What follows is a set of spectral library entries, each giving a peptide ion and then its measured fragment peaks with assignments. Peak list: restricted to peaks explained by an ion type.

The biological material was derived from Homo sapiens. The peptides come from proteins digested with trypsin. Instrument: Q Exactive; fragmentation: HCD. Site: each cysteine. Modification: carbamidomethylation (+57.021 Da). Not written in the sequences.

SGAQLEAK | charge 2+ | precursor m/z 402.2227
60.045 (26.1) [a1]
84.045 (14.9) [Imm-E-18]
84.082 (33.6) [Imm-K-17]
86.097 (49.7) [Imm-L/I]
101.072 (14.4) [Imm-Q]
102.056 (15.1) [Imm-E]
117.066 (12.2) [a2]
127.051 (6.4) [b2-18]
129.104 (100.0) [y1-18]
130.087 (16.6) [y1-17]
145.063 (31.9) [b2]
147.115 (37.1) [y1]
198.089 (5.3) [b3-18]
216.101 (6.9) [b3]
218.152 (15.3) [y2]
347.202 (5.2) [y3]
393.218 (8.3) [precursor-18(2+)]
457.233 (7.3) [b5]
460.275 (11.4) [y4]
571.314 (8.0) [y5-17]
588.330 (8.8) [y5]
716.403 (8.5) [y7]
Est. probability: 98%

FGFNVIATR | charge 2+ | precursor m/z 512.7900
72.082 (20.1) [Imm-V]
74.061 (4.9) [Imm-T]
86.097 (99.3) [Imm-L/I]
87.056 (5.2) [Imm-N]
120.082 (100.0) [Imm-F]
157.134 (4.3) [int(IA-28)]
175.121 (10.9) [y1]
177.104 (10.9) [a2]
185.129 (4.9) [int(IA)]
205.101 (12.9) [b2]
259.146 (3.0) [y2-17]
262.122 (6.6) [int(FN)]
276.171 (3.2) [y2]
319.142 (3.7) [int(GFN)]
347.211 (16.8) [y3]
352.170 (3.7) [b3]
466.214 (3.5) [b4]
559.363 (14.5) [y5]
673.406 (26.0) [y6]
820.473 (9.6) [y7]
877.504 (18.0) [y8]
Est. probability: 99%

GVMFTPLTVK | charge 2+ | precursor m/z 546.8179
84.081 (3.5) [Imm-K-17]
86.097 (100.0) [Imm-L/I]
104.054 (47.7) [Imm-M]
120.082 (10.2) [Imm-F]
129.104 (46.9) [a2]
130.087 (3.2) [y1-17]
147.115 (11.3) [y1]
157.100 (14.7) [b2]
173.131 (10.0) [int(TV-28)]
201.127 (6.2) [int(TV)]
246.186 (3.0) [y2]
251.125 (14.7) [int(MF-28)]
279.121 (4.4) [int(MF)]
288.145 (6.2) [b3]
347.232 (3.8) [y3]
557.373 (23.2) [y5]
658.421 (21.8) [y6]
787.486 (4.7) [y7-18]
805.495 (21.2) [y7]
918.532 (2.4) [y8-18]
936.527 (13.2) [y8]
Est. probability: 99%

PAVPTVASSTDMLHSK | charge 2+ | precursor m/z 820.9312
129.104 (23.3) [y1-18]
130.088 (7.9) [y1-17]
141.103 (11.7) [a2]
147.114 (13.1) [y1]
169.099 (100.0) [b2]
268.167 (38.2) [b3]
369.216 (7.2) [int(AVPT)]
615.338 (6.7) [y5]
687.350 (29.8) [y13(2+)]
812.404 (6.8) [precursor-17(2+)]
831.415 (8.8) [y7]
918.440 (8.6) [y8]
1005.484 (16.7) [y9]
1076.519 (26.6) [y10]
1175.573 (9.7) [y11]
1355.676 (7.0) [y13-18]
1356.668 (10.8) [y13-17]
1373.701 (61.7) [y13]
Est. probability: 99%

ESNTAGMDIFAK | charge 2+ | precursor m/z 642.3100
102.056 (17.0) [a1]
120.082 (18.0) [Imm-F]
129.104 (42.3) [y1-18]
130.087 (13.4) [y1-17]
147.115 (35.3) [y1]
189.088 (8.6) [a2]
199.074 (23.7) [b2-18]
217.084 (8.9) [b2]
218.152 (27.9) [y2]
304.099 (8.4) [int(GMD)]
313.118 (21.2) [b3-18]
365.222 (31.9) [y3]
414.164 (28.0) [b4-18]
478.304 (15.8) [y4]
593.339 (18.4) [y5]
781.399 (100.0) [y7]
1067.520 (9.1) [y10]
Est. probability: 99%